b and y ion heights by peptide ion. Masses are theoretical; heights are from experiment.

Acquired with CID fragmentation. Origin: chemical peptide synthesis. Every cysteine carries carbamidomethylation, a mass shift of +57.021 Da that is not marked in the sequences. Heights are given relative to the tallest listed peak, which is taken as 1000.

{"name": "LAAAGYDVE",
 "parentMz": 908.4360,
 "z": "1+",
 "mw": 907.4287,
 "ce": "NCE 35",
 "x": [327.203, 384.224, 525.219, 547.287, 582.241, 653.278, 662.314, 724.315, 761.383, 795.352],
 "relInt": [20, 20, 50, 190, 40, 220, 380, 230, 1000, 200],
 "label": ["b4", "b5", "y4", "b6", "y5", "y6", "b7", "y7", "b8", "y8"]}

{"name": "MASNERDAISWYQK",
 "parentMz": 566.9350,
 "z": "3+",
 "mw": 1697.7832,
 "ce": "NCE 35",
 "x": [203.085, 356.177, 402.669, 412.719, 438.235, 494.729, 538.245, 583.801, 624.314, 648.323, 705.344, 711.346, 712.817, 748.860, 776.846, 784.379, 824.430, 875.368, 895.467, 988.452],
 "relInt": [50, 40, 20, 20, 80, 90, 40, 10, 50, 30, 70, 280, 120, 1000, 40, 680, 40, 60, 10, 20],
 "label": ["b2", "y5++", "b7++", "y6++", "y3", "b9++", "b10++", "y9++", "y4", "y10++", "y11++", "y5", "b12++", "y12++", "b13++", "y13++", "y6", "b8", "y7", "b9"]}

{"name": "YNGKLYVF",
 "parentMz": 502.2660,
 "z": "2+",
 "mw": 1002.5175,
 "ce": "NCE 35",
 "x": [166.086, 265.155, 278.114, 335.135, 363.713, 370.192, 419.727, 428.218, 463.230, 541.302, 576.314, 669.397, 726.419, 739.377, 838.446, 840.461],
 "relInt": [540, 140, 240, 20, 20, 130, 520, 160, 50, 30, 30, 130, 540, 190, 1000, 80],
 "label": ["y1", "y2", "b2", "b3", "y6++", "b6++", "b7++", "y3", "b4", "y4", "b5", "y5", "y6", "b6", "b7", "y7"]}